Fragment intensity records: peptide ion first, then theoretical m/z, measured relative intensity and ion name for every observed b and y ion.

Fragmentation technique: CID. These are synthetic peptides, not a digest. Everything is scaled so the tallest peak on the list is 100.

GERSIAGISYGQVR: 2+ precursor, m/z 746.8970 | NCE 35
274.187=1.0 y2
343.172=9.0 b3
402.246=3.0 y3
411.727=1.0 y7++
430.204=4.0 b4
436.235=2.0 b9++
459.267=5.0 y4
517.767=1.0 b10++
532.298=1.0 y10++
543.289=6.0 b5
610.307=4.0 b12++
614.326=8.0 b6
622.331=7.0 y5
653.865=100.0 y12++
659.841=2.0 b13++
671.347=5.0 b7
709.363=26.0 y6
718.386=6.0 y13++
784.431=16.0 b8
822.447=6.0 y7
871.463=8.0 b9
879.468=35.0 y8
950.505=39.0 y9
1034.526=9.0 b10
1063.589=16.0 y10
1091.548=6.0 b11
1150.621=31.0 y11
1219.607=10.0 b12
1318.675=12.0 b13

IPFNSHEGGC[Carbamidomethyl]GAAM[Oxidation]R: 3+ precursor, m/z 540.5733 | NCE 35
211.144=2.7 b2
393.191=8.1 y3
413.198=5.4 b7++
462.687=5.4 y9++
464.229=5.4 y4
470.220=5.4 b9++
521.250=13.5 y5
531.216=13.5 y10++
574.732=5.4 y11++
614.264=2.7 b12++
631.754=13.5 y12++
696.346=10.8 b6
705.288=75.7 y13++
738.302=5.4 y7
753.814=100.0 y14++
795.324=8.1 y8
924.366=2.7 y9

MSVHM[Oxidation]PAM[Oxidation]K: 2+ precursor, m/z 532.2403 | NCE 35
294.148=20.0 y2
373.670=70.0 y6++
423.204=100.0 y7++
455.207=50.0 b4
459.188=20.0 b8++
462.238=100.0 y4
466.720=60.0 y8++
602.242=60.0 b5
609.273=70.0 y5
746.332=50.0 y6
770.332=10.0 b7
845.401=10.0 y7
917.368=20.0 b8

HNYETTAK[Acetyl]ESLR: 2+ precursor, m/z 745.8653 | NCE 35
252.109=24.0 b2
288.203=2.0 y2
375.235=11.0 y3
415.172=8.0 b3
504.278=14.0 y4
544.215=13.0 b4
620.314=2.0 y10++
645.263=5.0 b5
674.383=19.0 y5
677.336=4.0 y11++
817.348=6.0 b7
846.468=25.0 y7
947.516=46.0 y8
987.453=7.0 b8
1076.558=55.0 y9
1116.496=12.0 b9
1203.528=3.0 b10
1239.622=100.0 y10
1316.612=3.0 b11
1353.664=43.0 y11

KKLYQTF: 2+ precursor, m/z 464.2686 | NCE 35
166.086=91.3 y1
257.197=13.0 b2
267.134=100.0 y2
331.205=13.0 b5++
370.281=30.4 b3
381.729=78.3 b6++
395.193=21.7 y3
400.221=4.3 y6++
533.345=30.4 b4
558.256=21.7 y4
661.403=95.7 b5
671.340=13.0 y5
762.451=82.6 b6
799.435=34.8 y6

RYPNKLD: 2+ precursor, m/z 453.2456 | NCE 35
247.129=14.8 y2
320.172=9.1 b2
330.185=2.3 b5++
375.224=2.3 y3
386.727=100.0 b6++
531.267=10.2 b4
586.320=3.4 y5
659.362=46.6 b5
749.383=1.1 y6